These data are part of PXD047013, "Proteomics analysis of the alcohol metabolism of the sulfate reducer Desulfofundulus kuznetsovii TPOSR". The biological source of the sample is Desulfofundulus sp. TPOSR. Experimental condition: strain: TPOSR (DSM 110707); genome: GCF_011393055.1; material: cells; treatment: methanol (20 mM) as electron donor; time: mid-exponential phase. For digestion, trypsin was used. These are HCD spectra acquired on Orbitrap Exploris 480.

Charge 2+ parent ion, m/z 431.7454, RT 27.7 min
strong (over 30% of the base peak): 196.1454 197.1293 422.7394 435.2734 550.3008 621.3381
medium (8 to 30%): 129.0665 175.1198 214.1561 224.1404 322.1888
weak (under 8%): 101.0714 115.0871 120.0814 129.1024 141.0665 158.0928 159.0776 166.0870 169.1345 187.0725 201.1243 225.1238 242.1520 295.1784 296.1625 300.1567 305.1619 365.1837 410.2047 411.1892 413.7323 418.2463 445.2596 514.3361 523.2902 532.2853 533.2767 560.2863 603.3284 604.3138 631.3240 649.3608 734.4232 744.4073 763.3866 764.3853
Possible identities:
  QIADIFR (firm, 99%)
Mods: none
Cleavages seen: 6 of 6
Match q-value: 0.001
Specificity: one end was not made by the enzyme
Residues the ladder does not order: none
Marked peaks: 101.0714 a(1), 120.0814 imm(F), 158.0928 y(1)-NH3, 159.0776 int(AD-CO), 175.1198 y(1), 187.0725 int(AD), 214.1561 a(2), 224.1404 b(2)-H2O, 225.1238 b(2)-NH3, 242.1520 b(2), 295.1784 b(3)-H2O, 296.1625 b(3)-NH3, 300.1567 int(IAD), 305.1619 y(2)-NH3, 322.1888 y(2), 410.2047 b(4)-H2O, 411.1892 b(4)-NH3, 418.2463 y(3)-NH3, 422.7394 prec-H2O^2, 435.2734 y(3), 523.2902 b(5)-H2O, 532.2853 y(4)-H2O, 533.2767 y(4)-NH3, 550.3008 y(4), 603.3284 y(5)-H2O, 604.3138 y(5)-NH3, 621.3381 y(5), 734.4232 y(6)